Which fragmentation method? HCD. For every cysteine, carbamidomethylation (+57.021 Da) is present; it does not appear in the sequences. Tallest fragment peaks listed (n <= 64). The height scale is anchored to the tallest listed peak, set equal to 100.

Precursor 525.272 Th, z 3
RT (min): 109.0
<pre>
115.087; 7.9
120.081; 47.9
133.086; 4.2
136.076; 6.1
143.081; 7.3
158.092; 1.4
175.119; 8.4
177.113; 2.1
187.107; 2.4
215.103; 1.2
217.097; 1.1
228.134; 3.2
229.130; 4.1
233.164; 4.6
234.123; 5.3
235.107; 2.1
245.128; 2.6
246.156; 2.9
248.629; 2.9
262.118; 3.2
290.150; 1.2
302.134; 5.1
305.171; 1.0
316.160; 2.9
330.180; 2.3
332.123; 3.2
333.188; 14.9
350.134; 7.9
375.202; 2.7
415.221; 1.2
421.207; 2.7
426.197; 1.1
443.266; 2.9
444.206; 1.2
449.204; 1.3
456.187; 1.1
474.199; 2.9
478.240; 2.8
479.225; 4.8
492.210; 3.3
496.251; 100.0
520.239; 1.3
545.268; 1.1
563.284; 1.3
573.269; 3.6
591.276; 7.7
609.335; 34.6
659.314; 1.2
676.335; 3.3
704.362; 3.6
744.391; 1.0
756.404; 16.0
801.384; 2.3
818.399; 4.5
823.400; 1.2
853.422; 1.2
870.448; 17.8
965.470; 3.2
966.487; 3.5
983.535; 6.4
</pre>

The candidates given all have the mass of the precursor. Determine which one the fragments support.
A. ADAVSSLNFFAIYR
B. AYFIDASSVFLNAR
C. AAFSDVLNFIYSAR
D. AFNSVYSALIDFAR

Selected: C, AAFSDVLNFIYSAR. Per candidate, the matched b and y ions number 2 for A, 3 for B, 17 for C and 2 for D.

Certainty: 0.99
What each peak is: 115.087 [a2+] | 120.081 [imm F] | 136.076 [imm Y] | 143.081 [b2+] | 158.092 [y1-NH3+] | 175.119 [y1+] | 187.107 [int DV-CO] | 215.103 [int DV] | 217.097 [int FS-H2O] | 228.134 [int LN] | 229.130 [y2-NH3+] | 234.123 [int NF-CO] | 235.107 [int FS] | 246.156 [y2+] | 248.629 [y4++] | 262.118 [int NF] | 290.150 [b3+] | 302.134 [int SDV] | 305.171 [y5++] | 316.160 [y3-NH3+] | 332.123 [int FSD-H2O] | 333.188 [y3+] | 350.134 [int FSD] | 375.202 [int LNF] | 415.221 [int SDVL] | 449.204 [int FSDV] | 474.199 [b5-H2O+] | 478.240 [y4-H2O+] | 479.225 [y4-NH3+] | 492.210 [b5+] | 496.251 [y4+] | 563.284 [a6+] | 573.269 [b6-H2O+] | 591.276 [b6+] | 609.335 [y5+] | 704.362 [b7+] | 756.404 [y6+] | 801.384 [b8-NH3+] | 818.399 [b8+] | 853.422 [y7-NH3+] | 870.448 [y7+] | 965.470 [b9+] | 983.535 [y8+]